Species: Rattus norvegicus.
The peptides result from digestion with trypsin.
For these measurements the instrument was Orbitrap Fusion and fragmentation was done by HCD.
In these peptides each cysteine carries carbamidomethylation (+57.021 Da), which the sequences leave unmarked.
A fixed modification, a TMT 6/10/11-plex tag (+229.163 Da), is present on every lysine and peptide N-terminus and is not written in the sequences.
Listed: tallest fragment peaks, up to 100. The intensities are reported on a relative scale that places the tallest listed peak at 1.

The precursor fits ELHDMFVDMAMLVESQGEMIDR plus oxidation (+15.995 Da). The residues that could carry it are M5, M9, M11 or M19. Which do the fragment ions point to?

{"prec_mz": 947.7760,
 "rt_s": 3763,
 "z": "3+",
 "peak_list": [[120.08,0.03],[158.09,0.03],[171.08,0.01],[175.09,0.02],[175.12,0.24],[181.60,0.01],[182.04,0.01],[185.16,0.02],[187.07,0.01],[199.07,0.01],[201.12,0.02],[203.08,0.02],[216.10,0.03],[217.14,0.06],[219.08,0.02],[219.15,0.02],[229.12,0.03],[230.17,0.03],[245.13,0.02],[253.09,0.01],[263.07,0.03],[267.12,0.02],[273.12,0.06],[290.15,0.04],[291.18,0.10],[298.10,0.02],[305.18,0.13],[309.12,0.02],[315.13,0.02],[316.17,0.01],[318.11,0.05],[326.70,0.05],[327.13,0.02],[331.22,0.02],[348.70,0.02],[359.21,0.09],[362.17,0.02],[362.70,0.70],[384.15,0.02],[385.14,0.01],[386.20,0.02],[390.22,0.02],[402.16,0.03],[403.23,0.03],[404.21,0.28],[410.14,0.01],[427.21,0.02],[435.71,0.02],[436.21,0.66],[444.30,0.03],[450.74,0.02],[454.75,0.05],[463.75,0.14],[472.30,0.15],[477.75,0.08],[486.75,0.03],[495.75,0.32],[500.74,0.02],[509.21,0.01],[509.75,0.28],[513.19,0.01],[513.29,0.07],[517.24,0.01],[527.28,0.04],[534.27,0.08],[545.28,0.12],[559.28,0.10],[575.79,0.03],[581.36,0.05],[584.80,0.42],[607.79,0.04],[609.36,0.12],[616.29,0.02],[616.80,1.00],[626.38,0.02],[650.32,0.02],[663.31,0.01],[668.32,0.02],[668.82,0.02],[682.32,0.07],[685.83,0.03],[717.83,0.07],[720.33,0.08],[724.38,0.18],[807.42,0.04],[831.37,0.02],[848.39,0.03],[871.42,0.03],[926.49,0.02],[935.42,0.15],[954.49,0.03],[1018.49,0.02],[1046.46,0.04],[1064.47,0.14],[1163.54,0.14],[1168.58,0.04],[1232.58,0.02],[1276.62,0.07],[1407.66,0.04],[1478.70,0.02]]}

Checked against b5++ at 436.21, b6++ at 509.75 and b8++ at 616.80: M5 fits, no fit for M9. ion(s): b5++ at 436.21, b6++ at 509.75 and b8++ at 616.80 | fits: M5 | does not fit: M11. It is M5, and not M19, that fits b5++ at 436.21, b6++ at 509.75 and b8++ at 616.80. M5 bears the modification, and the peptide is ELHDM(ox)FVDMAMLVESQGEMIDR.

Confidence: confident
Matched peaks:
mz,ion
175.12,y1
290.15,y2
403.23,y3
534.27,y4
663.31,y5
720.33,y6
848.39,y7
935.42,y8
1064.47,y9
1163.54,y10
1276.62,y11
1407.66,y12
1478.70,y13
359.21,b1
472.30,b2
609.36,b3
305.18,b3++
724.38,b4
362.70,b4++
871.42,b5
436.21,b5++
1018.49,b6
509.75,b6++
559.28,b7++
1232.58,b8
616.80,b8++
682.32,b9++
717.83,b10++
158.09,y1-NH3
273.12,y2-NH3
386.20,y3-NH3
517.24,y4-NH3
831.37,y7-NH3
1046.46,y9-H2O
807.42,b5-CH4SO
427.21,b5-H2O++
954.49,b6-CH4SO
500.74,b6-H2O++
1168.58,b8-CH4SO
607.79,b8-H2O++
331.22,a1
444.30,a2
581.36,a3
175.09,internal MA-CO
187.07,internal GE
201.12,internal VE-CO
203.08,internal MA
216.10,internal SQ
217.14,internal ML-CO
229.12,internal VE
245.13,internal ML
253.09,internal HD
263.07,internal DM(ox)
315.13,internal QGE
316.17,internal AML
318.11,internal DMA
362.17,internal FVD
402.16,internal ESQG
410.14,internal DM(ox)F
509.21,internal DM(ox)FV
120.08,F immonium
230.17,whole tag